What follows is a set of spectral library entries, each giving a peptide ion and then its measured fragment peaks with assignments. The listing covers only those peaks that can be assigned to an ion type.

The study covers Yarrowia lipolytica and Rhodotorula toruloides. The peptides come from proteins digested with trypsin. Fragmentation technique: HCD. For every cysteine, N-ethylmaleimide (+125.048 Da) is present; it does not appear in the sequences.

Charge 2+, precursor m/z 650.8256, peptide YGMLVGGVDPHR
136.075 (6) imm. Y
175.118 (25) y1
221.092 (12) b2
302.154 (6) int(GML)
352.132 (38) b3
401.222 (9) int(GMLV)
409.230 (52) y3
465.217 (15) b4
524.256 (5) y4
680.345 (15) y6
737.369 (100) y7
836.437 (57) y8
949.523 (16) y9
Estimated confidence: 0.99